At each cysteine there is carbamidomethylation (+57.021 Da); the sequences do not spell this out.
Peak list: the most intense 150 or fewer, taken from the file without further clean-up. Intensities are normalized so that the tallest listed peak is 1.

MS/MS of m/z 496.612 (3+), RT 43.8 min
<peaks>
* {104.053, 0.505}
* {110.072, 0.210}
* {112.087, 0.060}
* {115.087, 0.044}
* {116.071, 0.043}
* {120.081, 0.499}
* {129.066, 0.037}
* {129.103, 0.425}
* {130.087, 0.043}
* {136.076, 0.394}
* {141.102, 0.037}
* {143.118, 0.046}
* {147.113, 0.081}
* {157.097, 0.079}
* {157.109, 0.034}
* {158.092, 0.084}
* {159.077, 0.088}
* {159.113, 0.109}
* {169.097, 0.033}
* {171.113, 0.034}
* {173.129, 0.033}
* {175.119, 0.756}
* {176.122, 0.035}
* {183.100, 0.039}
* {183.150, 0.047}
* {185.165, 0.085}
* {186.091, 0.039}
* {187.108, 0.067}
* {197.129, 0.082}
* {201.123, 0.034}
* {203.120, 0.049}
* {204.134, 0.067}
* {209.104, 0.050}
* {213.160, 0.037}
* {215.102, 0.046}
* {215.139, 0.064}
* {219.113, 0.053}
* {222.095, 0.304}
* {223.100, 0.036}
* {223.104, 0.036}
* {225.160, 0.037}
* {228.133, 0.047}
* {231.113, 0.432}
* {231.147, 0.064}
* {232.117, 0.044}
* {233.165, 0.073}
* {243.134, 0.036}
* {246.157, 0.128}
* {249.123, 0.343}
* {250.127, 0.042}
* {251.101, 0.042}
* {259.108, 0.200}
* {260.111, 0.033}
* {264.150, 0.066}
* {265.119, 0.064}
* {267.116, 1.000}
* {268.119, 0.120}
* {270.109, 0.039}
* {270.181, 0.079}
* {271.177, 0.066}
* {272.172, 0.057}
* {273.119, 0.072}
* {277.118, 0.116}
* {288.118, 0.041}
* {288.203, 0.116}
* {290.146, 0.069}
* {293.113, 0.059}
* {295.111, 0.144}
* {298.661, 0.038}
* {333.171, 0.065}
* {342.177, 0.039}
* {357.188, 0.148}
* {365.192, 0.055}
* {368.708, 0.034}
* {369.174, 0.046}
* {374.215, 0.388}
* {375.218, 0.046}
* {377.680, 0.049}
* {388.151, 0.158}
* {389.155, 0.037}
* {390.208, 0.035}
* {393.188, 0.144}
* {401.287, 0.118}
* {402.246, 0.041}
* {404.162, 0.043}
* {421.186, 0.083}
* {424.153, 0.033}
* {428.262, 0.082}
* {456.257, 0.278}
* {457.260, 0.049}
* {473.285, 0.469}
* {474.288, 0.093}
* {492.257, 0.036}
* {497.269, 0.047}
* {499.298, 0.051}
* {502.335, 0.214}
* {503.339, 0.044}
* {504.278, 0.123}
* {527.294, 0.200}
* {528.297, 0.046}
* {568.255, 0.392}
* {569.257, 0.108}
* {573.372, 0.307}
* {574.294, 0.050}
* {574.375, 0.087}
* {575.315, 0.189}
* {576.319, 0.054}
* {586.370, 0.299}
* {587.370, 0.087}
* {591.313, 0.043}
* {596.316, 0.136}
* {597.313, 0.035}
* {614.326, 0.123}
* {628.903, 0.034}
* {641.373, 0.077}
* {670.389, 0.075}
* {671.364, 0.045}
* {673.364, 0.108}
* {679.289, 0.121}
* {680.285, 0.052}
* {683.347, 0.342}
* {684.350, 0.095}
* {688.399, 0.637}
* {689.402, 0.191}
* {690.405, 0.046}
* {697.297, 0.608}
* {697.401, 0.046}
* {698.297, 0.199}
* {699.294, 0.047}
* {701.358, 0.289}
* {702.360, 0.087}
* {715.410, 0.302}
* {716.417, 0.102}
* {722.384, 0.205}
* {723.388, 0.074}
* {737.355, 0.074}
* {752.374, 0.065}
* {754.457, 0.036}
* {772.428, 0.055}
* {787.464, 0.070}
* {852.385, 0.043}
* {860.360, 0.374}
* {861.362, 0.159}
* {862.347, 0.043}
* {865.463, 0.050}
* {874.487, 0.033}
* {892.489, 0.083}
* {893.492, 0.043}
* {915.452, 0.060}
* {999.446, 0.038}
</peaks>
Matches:
  RAEVASSVDATLLR (99%)
Mods: none
Cleavages seen: 11 of 13
Protein match: Uncharacterized protein (MXAN_5727, Q1D0F8)
Location: 164-177
Species: Myxococcus xanthus
Observed mass: 1486.814 Da
Order taken from the database: R1-E3
Fragment assignments: y_1 (175.119) | y_2 (288.203) | y_3 (401.287) | y_4 (502.335) | y_5 (573.372) | y_6 (688.399) | y_7 (787.464) | b_3 (357.188) | b_4 (456.257) | b_5 (527.294) | b_5++ (264.150) | b_6 (614.326) | b_7 (701.358) | b_9 (915.452) | y_1-H2O (157.109) | y_1-NH3 (158.092) | y_2-NH3 (271.177) | y_6-H2O (670.389) | b_6-H2O (596.316) | b_6-H2O++ (298.661) | b_7-H2O (683.347) | b_7-H2O++ (342.177) | a_4 (428.262) | a_5 (499.298) | a_7 (673.364) | int(DAT-H2O) (270.109) | int(DAT) (288.118) | imm R-NH3 (112.087) | y_1 isotope (176.122) | b_4 isotope (457.260) | y_4 isotope (503.339) | b_5 isotope (528.297) | y_5 isotope (574.375) | b_6-H2O isotope (597.313) | b_7-H2O isotope (684.350) | y_6 isotope (689.402) | y_6 2nd isotope (690.405) | b_7 isotope (702.360)
Another precursor seems to contribute: MYEFMDR (2+), giving y_2 (290.146) | b_2 (295.111) | y_3 (421.186) | b_3 (424.153) | y_4 (568.255) | y_5 (697.297) | y_6 (860.360)

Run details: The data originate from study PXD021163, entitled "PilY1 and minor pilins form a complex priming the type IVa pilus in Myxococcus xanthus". Material from Myxococcus xanthus DK 1622 was analysed. The sample: strain: DK1622 derivative. The sample was digested using trypsin. The mass spectrometer used for acquisition was Q Exactive.